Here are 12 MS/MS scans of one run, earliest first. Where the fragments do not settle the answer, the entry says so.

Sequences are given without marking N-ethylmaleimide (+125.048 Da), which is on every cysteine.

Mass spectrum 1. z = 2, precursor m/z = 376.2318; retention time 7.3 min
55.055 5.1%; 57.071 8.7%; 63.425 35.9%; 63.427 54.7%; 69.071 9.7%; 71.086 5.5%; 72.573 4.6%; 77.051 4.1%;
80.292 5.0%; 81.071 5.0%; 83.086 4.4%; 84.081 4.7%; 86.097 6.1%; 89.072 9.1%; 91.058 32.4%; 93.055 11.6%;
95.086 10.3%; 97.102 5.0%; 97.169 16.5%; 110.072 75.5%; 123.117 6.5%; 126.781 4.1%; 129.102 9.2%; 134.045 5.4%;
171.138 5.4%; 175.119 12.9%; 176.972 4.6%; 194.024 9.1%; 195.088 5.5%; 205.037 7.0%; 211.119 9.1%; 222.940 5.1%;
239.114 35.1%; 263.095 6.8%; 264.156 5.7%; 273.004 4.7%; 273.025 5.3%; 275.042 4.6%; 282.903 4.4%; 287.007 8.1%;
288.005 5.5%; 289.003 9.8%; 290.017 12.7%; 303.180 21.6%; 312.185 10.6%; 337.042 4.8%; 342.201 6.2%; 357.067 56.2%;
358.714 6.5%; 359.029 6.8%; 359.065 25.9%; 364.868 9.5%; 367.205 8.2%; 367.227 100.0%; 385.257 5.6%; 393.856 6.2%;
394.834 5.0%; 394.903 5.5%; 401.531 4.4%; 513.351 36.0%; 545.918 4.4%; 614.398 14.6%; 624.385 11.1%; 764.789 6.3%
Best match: unassigned
Measured neutral mass: 750.449 Da

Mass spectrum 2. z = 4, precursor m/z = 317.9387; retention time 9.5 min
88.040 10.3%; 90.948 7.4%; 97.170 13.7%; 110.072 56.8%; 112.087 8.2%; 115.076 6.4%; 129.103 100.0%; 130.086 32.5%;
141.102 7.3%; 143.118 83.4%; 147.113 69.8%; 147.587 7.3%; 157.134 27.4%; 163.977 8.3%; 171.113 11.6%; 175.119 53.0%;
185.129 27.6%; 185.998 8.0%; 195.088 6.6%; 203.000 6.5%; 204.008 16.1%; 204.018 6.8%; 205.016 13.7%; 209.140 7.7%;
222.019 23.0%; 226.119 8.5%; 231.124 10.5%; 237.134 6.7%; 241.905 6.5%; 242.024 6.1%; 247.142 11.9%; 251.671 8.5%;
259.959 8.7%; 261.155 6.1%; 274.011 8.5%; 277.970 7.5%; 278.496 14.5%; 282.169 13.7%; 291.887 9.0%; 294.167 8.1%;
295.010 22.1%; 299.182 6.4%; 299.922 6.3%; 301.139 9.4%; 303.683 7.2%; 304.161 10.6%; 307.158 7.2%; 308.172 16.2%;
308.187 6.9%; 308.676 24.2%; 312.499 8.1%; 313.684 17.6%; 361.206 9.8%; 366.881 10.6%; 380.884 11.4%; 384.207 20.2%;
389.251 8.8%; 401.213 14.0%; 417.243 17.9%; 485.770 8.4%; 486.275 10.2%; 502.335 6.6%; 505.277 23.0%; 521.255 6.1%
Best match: GIKHHGHLNKK
Confidence: 0.80
Measured neutral mass: 1267.726 Da
Interpreted peaks: 110.072 -> imm H | 129.103 -> y1-H2O+ | 130.086 -> y1-NH3+ | 141.102 -> b3-H2O++ | 143.118 -> a2+ | 147.113 -> y1+ | 171.113 -> b2+ | 251.671 -> y4++ | 278.496 -> y7+++ | 294.167 -> b8+++ | 303.683 -> y10++++ | 308.172 -> GHL internal | 313.684 -> prec-NH3++++ | 366.881 -> y9+++ | 384.207 -> b7++ | 389.251 -> y3+ | 417.243 -> y7++ | 485.770 -> y8++ | 486.275 -> y8++ M+1 | 502.335 -> y4+

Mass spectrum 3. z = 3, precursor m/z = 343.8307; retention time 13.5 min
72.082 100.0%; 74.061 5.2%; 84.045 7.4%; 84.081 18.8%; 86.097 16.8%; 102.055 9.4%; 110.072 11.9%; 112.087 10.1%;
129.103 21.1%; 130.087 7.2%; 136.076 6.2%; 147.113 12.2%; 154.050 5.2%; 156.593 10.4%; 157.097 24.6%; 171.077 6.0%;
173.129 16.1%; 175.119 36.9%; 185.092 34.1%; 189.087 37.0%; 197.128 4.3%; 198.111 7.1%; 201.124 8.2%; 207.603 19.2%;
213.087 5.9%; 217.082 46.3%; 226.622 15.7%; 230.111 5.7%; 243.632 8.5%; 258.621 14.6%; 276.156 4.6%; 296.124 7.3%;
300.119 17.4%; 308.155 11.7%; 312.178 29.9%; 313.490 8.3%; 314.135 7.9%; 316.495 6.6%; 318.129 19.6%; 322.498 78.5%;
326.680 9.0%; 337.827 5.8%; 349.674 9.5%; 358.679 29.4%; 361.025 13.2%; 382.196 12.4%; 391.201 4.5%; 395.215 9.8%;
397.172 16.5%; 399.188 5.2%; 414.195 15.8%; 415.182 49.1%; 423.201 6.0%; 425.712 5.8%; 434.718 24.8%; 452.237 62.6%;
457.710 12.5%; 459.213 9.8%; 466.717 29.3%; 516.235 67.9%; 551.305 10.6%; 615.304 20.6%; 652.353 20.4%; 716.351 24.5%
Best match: unknown
Measured neutral mass: 1028.470 Da

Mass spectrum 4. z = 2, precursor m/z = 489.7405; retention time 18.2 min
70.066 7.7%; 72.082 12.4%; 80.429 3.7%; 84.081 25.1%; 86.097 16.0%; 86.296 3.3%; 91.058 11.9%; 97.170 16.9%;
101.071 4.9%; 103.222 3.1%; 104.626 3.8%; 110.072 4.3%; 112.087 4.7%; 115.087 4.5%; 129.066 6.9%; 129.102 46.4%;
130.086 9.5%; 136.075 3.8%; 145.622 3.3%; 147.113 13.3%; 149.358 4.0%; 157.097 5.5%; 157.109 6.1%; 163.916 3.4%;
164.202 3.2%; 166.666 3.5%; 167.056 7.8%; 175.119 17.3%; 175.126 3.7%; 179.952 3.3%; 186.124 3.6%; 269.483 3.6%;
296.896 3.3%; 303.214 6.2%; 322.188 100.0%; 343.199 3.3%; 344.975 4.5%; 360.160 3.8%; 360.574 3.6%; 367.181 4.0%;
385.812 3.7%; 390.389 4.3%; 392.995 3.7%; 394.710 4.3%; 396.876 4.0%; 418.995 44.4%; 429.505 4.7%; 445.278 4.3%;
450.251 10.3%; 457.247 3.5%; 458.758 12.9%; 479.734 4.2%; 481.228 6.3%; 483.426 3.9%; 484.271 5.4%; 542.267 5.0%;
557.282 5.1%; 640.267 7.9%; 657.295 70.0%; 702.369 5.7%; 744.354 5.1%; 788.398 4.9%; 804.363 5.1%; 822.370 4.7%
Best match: RQQEDFR
Confidence: 0.50
Measured neutral mass: 977.466 Da
Interpreted peaks: 101.071 -> imm Q | 112.087 -> imm R-NH3 | 157.109 -> y1-H2O+ | 175.119 -> y1+ | 322.188 -> y2+ | 481.228 -> prec-NH3++ | 542.267 -> b4+ | 640.267 -> b5-NH3+ | 657.295 -> b5+ | 804.363 -> b6+ | 822.370 -> y6+

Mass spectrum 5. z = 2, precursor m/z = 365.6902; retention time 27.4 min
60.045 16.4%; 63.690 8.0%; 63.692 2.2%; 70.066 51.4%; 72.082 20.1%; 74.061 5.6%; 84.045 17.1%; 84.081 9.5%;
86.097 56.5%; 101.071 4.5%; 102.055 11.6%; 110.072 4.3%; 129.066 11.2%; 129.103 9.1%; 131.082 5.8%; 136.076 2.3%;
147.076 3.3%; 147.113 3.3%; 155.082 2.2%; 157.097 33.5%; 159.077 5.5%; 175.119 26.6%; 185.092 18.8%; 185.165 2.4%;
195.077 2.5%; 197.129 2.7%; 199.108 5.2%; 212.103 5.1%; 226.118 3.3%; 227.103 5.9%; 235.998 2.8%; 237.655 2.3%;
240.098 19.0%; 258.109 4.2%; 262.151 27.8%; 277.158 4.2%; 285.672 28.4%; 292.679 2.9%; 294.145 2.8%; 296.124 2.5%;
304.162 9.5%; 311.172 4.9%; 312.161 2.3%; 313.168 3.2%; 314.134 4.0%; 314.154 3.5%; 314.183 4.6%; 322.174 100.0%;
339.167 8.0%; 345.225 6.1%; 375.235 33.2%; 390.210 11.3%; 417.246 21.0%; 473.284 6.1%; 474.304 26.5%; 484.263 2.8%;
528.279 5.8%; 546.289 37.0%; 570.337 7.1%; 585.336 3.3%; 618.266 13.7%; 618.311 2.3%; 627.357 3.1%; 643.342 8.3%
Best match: none found
Measured neutral mass: 729.366 Da

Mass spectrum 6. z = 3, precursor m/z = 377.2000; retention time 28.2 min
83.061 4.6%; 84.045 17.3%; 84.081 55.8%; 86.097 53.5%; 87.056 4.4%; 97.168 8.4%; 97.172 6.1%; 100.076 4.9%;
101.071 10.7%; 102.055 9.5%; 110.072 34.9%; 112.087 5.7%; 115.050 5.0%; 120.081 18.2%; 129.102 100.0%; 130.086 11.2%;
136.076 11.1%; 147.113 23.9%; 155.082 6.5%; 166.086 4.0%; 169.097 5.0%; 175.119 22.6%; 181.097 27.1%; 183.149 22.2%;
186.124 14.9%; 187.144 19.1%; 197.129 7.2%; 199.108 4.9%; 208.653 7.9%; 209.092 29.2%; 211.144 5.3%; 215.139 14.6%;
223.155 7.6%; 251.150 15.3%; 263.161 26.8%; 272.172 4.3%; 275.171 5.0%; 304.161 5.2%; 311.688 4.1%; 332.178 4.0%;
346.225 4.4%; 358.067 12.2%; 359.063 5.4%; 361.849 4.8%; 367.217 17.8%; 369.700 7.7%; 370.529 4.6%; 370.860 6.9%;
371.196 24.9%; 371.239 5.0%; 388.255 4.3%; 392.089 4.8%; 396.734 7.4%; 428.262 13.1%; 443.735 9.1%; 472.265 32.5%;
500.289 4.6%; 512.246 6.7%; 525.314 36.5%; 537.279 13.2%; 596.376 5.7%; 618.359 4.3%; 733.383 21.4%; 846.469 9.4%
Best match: no reliable match
Measured neutral mass: 1128.578 Da

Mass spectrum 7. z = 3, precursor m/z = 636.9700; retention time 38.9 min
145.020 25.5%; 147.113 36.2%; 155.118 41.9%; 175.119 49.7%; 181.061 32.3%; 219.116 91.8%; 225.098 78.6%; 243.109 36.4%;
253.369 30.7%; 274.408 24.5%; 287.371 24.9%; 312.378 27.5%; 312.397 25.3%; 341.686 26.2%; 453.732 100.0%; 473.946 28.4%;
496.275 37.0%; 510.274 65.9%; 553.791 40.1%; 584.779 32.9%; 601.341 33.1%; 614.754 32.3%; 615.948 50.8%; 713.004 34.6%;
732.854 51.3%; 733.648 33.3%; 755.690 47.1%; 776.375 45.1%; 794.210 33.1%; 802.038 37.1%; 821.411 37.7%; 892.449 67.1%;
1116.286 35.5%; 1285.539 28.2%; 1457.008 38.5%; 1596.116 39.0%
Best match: unknown
Measured neutral mass: 1907.888 Da

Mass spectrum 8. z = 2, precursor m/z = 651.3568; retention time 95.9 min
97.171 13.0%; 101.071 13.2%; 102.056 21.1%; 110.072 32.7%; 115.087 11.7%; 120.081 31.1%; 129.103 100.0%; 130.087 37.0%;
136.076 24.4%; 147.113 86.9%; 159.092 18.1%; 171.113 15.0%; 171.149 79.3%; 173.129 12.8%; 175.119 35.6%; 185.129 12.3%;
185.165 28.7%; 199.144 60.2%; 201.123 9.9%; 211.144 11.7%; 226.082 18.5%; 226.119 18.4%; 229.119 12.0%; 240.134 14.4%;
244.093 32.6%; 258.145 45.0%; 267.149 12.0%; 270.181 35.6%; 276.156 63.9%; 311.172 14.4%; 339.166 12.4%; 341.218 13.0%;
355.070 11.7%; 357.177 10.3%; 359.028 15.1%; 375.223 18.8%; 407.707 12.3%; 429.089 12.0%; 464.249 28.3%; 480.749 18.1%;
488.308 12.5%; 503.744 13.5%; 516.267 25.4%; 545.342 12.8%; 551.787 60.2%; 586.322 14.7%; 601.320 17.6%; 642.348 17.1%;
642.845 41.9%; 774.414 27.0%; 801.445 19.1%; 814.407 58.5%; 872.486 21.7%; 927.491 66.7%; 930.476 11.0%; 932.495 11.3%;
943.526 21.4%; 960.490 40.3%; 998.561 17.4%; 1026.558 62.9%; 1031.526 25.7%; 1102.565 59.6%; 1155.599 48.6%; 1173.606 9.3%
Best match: VVAAWNDLKER via the M+1 peak
Confidence: 0.90
Measured neutral mass: 1300.699 Da (M+1 peak)
Interpreted peaks: 102.056 -> imm E | 159.092 -> imm W | 171.149 -> a2+ | 175.119 -> y1+ | 199.144 -> b2+ | 270.181 -> b3+ | 341.218 -> b4+ | 480.749 -> y7++ | 516.267 -> y8++ | 545.342 -> y4+ | 551.787 -> y9++ | 601.320 -> y10++ | 774.414 -> y6+ | 960.490 -> y7+ | 1031.526 -> y8+ | 1102.565 -> y9+

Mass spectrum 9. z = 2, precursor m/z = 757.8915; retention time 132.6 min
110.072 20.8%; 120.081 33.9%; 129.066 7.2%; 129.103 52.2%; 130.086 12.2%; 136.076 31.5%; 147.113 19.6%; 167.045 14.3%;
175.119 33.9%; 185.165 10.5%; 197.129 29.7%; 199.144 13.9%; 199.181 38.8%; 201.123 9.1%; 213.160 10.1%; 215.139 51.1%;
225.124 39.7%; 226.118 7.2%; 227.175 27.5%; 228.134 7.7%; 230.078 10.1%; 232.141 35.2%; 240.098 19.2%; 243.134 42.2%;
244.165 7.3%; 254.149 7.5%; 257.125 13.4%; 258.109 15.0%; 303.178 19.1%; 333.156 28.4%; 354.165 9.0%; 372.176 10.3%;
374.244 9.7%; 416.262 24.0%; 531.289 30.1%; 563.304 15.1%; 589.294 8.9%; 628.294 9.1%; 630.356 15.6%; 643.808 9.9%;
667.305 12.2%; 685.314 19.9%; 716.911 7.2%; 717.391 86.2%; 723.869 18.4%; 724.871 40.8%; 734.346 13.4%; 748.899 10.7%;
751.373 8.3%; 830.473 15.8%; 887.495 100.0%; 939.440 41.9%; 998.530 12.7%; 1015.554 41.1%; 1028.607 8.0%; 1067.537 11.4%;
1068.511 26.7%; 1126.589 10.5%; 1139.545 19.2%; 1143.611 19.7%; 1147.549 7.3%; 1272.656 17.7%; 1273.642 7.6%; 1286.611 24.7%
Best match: no reliable match
Measured neutral mass: 1513.768 Da

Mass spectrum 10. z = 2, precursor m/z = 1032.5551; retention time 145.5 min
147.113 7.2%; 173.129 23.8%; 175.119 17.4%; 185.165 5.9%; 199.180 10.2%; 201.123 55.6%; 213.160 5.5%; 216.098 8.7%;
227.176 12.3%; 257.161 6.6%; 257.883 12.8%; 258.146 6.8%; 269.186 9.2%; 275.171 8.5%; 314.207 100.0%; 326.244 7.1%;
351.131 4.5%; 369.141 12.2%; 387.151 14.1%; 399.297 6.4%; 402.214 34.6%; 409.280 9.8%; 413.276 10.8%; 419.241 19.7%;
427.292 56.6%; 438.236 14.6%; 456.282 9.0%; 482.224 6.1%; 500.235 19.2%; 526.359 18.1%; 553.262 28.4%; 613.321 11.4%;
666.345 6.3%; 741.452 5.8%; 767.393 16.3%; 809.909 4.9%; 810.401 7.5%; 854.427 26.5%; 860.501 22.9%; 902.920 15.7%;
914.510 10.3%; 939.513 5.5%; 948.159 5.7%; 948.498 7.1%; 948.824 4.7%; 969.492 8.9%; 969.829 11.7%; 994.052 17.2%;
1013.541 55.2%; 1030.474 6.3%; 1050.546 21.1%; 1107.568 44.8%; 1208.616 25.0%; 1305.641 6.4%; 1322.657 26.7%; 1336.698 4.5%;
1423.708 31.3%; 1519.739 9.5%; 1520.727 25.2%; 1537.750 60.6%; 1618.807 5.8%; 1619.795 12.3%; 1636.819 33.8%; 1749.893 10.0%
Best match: LLPAFVTNTGMPYGTVNLR
Confidence: 0.90
Measured neutral mass: 2063.096 Da
Interpreted peaks: 175.119 -> y1+ | 199.180 -> a2+ | 227.176 -> b2+ | 1050.546 -> y9+ | 1107.568 -> y10+ | 1208.616 -> y11+ | 1305.641 -> y12-NH3+ | 1322.657 -> y12+ | 1423.708 -> y13+

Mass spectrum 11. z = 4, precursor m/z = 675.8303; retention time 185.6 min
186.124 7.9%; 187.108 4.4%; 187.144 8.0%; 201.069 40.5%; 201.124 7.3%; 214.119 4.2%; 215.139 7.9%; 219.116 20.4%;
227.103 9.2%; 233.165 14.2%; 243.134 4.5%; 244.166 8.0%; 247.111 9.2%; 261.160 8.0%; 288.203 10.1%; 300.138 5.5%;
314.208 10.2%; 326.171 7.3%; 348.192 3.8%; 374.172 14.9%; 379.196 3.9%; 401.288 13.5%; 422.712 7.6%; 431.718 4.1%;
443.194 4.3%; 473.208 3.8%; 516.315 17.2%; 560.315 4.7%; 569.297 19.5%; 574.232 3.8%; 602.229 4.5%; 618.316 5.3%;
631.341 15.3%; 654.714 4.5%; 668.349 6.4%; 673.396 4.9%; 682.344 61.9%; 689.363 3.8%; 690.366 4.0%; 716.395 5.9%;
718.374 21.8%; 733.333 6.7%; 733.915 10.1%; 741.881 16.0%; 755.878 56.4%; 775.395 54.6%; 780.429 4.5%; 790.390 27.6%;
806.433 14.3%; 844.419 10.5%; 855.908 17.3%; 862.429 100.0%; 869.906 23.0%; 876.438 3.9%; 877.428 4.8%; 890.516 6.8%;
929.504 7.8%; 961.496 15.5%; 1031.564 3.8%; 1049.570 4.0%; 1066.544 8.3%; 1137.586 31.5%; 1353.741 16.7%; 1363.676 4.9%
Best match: unknown
Measured neutral mass: 2699.292 Da

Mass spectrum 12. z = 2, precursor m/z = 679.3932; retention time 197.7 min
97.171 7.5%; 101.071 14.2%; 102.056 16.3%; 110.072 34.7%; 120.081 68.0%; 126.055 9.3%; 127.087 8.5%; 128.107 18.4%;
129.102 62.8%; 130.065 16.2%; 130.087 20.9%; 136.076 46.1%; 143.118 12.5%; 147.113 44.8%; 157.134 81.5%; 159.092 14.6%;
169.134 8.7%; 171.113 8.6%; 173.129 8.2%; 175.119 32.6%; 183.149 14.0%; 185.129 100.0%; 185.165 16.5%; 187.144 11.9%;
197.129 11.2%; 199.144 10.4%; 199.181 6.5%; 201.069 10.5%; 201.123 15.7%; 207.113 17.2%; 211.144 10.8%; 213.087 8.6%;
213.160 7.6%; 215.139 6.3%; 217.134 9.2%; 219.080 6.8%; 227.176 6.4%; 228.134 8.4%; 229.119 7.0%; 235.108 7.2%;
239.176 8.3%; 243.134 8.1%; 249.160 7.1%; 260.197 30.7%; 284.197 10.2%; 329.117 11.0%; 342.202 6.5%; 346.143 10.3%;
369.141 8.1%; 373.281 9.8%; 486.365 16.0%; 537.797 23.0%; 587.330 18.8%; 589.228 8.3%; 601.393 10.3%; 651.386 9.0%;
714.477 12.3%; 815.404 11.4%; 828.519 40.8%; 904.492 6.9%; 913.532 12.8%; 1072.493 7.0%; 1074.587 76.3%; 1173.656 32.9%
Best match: no peptide assigned
Measured neutral mass: 1356.772 Da

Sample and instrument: The sample was obtained from Drosophila melanogaster. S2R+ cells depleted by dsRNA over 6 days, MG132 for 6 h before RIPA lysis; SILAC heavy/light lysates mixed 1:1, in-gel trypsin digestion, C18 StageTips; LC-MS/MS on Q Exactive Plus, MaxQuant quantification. Sample details: strain: S2R+; material: cells; genotype: control knockdown (lacZ dsRNA). Proteins were proteolysed with trypsin. The mass spectrometer used was Q Exactive Plus, with HCD as the fragmentation method.